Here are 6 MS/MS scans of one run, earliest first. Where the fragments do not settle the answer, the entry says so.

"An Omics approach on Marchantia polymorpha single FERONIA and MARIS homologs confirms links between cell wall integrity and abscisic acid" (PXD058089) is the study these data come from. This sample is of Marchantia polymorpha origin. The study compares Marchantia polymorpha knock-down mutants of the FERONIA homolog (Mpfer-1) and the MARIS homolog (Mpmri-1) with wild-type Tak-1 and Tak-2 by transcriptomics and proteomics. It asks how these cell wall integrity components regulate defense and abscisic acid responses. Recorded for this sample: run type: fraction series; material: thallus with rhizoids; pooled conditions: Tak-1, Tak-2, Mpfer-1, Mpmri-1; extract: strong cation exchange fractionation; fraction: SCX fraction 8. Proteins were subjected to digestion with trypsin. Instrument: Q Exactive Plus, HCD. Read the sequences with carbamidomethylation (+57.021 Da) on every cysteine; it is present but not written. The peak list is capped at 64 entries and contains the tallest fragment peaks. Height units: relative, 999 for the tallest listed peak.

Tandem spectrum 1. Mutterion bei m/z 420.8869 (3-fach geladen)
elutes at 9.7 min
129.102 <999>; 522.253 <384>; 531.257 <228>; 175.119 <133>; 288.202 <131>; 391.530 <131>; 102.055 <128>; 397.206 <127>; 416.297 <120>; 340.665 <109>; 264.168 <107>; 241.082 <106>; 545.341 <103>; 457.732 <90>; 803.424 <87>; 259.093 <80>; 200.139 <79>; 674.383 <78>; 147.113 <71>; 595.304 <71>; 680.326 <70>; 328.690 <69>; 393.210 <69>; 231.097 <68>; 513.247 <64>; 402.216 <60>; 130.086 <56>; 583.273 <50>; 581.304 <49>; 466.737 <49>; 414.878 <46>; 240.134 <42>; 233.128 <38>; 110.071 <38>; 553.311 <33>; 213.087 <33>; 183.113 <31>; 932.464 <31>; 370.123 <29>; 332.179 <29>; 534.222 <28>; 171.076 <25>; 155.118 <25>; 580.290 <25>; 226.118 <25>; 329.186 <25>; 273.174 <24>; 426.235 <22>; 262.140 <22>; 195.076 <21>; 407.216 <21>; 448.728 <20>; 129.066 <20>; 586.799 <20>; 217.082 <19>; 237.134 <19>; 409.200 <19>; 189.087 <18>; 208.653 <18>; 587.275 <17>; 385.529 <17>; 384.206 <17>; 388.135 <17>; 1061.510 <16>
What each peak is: 102.055: imm. E | 175.119: y1 | 183.113: b2-NH3 | 200.139: b2 | 208.653: y3^2+ | 231.097: int. EE-CO | 241.082: int. EE-H2O | 259.093: int. EE | 264.168: y4-H2O^2+ | 273.174: y4^2+ | 288.202: y2 | 328.690: y5-H2O^2+ | 329.186: b3 | 370.123: int. EEE-H2O | 388.135: int. EEE | 393.210: y6-H2O^2+ | 397.206: y9^3+ | 402.216: y6^2+ | 414.878: parent-H2O^3+ | 416.297: y3 | 457.732: y7-H2O^2+ | 466.737: y7^2+ | 522.253: y8-H2O^2+ | 531.257: y8^2+ | 545.341: y4 | 586.799: y9-NH3^2+ | 595.304: y9^2+ | 674.383: y5 | 803.424: y6 | 932.464: y7 | 1061.510: y8
Proposed sequence: AKEEEEEKIR, 50%; or AKEEEEEKLR, 50%
I/L variants: identical fragment masses.

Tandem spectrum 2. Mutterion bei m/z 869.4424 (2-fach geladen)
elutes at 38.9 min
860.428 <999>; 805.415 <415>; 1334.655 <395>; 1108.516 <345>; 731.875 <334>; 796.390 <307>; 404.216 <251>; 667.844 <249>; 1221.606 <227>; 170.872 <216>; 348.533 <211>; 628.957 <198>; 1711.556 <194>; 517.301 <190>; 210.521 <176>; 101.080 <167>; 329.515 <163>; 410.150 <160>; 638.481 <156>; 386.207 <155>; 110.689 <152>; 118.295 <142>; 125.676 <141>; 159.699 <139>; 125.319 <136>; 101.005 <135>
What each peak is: 386.207: y3-H2O | 404.216: y3 | 517.301: y4 | 667.844: b11^2+ | 731.875: b12^2+ | 796.390: b13^2+ | 860.428: parent-H2O^2+ | 1108.516: b9 | 1221.606: b10 | 1334.655: b11
Proposed sequence: EALHNEREEILQEK, 90%
Intensity explained: 54%
Backbone bonds with an ion: 5 of 13
Taxon: Marchantia polymorpha
Residues the ladder does not order: E1-E9

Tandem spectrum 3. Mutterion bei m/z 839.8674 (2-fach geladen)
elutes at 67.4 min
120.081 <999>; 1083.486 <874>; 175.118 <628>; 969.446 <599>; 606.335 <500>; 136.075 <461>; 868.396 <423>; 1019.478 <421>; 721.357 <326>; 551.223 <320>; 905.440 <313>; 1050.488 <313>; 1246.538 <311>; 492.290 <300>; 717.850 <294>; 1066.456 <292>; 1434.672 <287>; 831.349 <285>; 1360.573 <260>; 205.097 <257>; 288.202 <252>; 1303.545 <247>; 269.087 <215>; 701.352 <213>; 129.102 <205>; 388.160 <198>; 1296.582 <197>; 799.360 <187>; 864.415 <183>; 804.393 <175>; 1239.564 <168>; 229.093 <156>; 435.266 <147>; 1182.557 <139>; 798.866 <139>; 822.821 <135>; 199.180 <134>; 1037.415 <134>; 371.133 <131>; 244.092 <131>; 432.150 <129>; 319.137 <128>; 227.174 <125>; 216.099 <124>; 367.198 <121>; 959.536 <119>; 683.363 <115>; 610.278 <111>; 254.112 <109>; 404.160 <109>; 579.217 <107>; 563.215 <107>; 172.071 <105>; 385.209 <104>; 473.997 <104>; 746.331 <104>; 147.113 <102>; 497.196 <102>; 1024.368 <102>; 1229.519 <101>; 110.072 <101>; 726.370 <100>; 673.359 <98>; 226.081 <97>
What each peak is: 120.081: imm. F | 136.075: imm. Y | 172.071: int. GN | 175.118: y1 | 205.097: b2 | 216.099: int. NT | 229.093: int. GNG | 288.202: y2 | 319.137: b3 | 435.266: y3 | 492.290: y4 | 579.217: b6-NH3 | 606.335: y5 | 721.357: y6 | 804.393: y7-CH4SO | 831.349: parent-NH3^2+ | 868.396: y7 | 905.440: y8-CH4SO | 969.446: y8 | 1066.456: y9-NH3 | 1083.486: y9 | 1229.519: y10-NH3 | 1239.564: y11-CH4SO | 1246.538: y10 | 1360.573: y12
Proposed sequence: FGNGGYNTM[Oxidation]DNGFLR, 99%
Intensity explained: 57%
Backbone bonds with an ion: 12 of 14
Residues the ladder does not order: F1-G2

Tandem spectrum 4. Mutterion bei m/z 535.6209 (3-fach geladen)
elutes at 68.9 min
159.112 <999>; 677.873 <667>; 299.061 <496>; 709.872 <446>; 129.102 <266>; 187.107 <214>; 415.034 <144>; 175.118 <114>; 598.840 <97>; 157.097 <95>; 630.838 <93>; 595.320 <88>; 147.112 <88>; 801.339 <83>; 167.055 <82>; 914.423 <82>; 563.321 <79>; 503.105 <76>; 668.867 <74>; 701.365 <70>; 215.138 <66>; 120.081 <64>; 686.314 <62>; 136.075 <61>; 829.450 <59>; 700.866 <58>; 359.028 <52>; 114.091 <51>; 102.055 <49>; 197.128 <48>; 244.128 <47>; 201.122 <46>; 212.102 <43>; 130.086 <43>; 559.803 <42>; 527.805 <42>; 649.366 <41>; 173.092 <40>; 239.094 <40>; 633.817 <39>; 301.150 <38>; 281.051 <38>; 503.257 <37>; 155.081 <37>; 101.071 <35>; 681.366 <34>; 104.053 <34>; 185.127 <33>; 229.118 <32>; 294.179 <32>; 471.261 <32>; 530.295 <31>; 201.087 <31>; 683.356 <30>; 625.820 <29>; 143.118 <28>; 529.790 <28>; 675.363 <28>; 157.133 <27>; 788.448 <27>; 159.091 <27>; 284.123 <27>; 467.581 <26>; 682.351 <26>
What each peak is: 102.055: imm. E | 104.053: imm. M | 159.112: a2 | 175.118: y1 | 187.107: b2 | 244.128: b3 | 301.150: int. GTAA | 471.261: y8-CH4SO^2+ | 503.257: y8^2+ | 527.805: y9-CH4SO^2+ | 559.803: y9^2+ | 563.321: y10-CH4SO^2+ | 595.320: y10^2+ | 598.840: y11-CH4SO^2+ | 630.838: y11^2+ | 649.366: y12-CH4SO^2+ | 677.873: y13-CH4SO^2+ | 681.366: y12^2+ | 700.866: y13-H2O^2+ | 701.365: y13-NH3^2+ | 709.872: y13^2+
Proposed sequence: SVGTAALAM[Oxidation]VEEVRR, 99%
Intensity explained: 55%
Backbone bonds with an ion: 7 of 14
Taxon: Marchantia polymorpha
Residues the ladder does not order: S1-V2, A8-R14

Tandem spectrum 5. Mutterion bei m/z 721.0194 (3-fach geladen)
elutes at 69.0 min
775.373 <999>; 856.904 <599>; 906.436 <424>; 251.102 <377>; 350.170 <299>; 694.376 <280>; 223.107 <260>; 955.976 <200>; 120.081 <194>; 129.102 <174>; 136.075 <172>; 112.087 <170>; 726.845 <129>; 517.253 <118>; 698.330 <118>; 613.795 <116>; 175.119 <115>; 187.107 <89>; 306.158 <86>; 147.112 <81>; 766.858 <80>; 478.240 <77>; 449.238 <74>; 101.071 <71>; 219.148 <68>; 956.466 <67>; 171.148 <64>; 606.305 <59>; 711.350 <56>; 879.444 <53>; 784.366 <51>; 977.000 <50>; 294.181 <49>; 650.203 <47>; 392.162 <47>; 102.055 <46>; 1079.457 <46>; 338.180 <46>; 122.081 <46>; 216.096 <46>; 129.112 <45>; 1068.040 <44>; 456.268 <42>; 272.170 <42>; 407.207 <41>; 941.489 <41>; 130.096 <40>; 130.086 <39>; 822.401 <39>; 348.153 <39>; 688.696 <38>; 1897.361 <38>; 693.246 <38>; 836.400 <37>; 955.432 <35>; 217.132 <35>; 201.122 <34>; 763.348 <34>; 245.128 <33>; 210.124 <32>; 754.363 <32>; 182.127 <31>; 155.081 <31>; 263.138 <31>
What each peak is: 102.055: imm. E | 112.087: imm. R-NH3 | 129.112: imm. R | 136.075: imm. Y | 155.081: int. GP | 175.119: y1 | 223.107: a2 | 251.102: b2 | 263.138: int. YV | 306.158: y2 | 350.170: b3 | 449.238: b4 | 613.795: y11^2+ | 726.845: y13^2+ | 766.858: y14-NH3^2+ | 775.373: y14^2+ | 856.904: y15^2+ | 906.436: y16^2+ | 955.976: y17^2+
Proposed sequence: SYVVYPPEGPRPPTGEEMR, 90%
Intensity explained: 60%
Backbone bonds with an ion: 8 of 18
Taxon: Marchantia polymorpha
Residues the ladder does not order: S1-Y2, P7-E8, G9-E17

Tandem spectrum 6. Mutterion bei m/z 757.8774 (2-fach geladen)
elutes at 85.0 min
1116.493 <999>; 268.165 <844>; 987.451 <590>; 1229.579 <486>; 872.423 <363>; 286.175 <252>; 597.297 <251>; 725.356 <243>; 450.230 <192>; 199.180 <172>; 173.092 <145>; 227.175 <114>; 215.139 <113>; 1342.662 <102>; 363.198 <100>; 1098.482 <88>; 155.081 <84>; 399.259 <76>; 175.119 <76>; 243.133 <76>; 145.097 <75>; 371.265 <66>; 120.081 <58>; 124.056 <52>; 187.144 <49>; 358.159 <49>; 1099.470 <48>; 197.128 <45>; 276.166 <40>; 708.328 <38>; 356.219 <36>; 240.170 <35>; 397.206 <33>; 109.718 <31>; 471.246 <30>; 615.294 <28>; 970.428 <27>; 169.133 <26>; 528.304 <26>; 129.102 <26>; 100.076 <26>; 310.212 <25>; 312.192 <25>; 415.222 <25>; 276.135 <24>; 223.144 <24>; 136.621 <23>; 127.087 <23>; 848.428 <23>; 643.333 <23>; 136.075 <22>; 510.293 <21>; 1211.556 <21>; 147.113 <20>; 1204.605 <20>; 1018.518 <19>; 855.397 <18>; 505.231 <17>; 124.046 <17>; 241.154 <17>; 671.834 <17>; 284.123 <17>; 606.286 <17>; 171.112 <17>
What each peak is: 120.081: imm. F | 145.097: a2 | 155.081: b2-H2O | 173.092: b2 | 175.119: y1 | 187.144: int. TL-CO | 197.128: int. TL-H2O | 199.180: int. LL-CO | 215.139: int. TL | 227.175: int. LL | 243.133: int. LE | 268.165: b3-H2O | 276.135: int. FQ | 276.166: y2 | 286.175: b3 | 356.219: int. LLE | 358.159: int. LED | 363.198: y3 | 371.265: a4 | 399.259: b4 | 450.230: y4 | 471.246: int. LLED | 505.231: int. LEDF | 510.293: b5-H2O | 528.304: b5 | 597.297: y5 | 606.286: y10-H2O^2+ | 615.294: y10^2+ | 643.333: b6 | 671.834: y11^2+ | 708.328: y6-NH3 | 725.356: y6 | 855.397: y7-NH3 | 872.423: y7 | 970.428: y8-NH3 | 987.451: y8 | 1098.482: y9-H2O | 1099.470: y9-NH3 | 1116.493: y9 | 1211.556: y10-H2O | 1229.579: y10 | 1342.662: y11
Proposed sequence: ATLLEDFQFSSTR, 99%
Intensity explained: 92%
Backbone bonds with an ion: 11 of 12
Residues the ladder does not order: A1-T2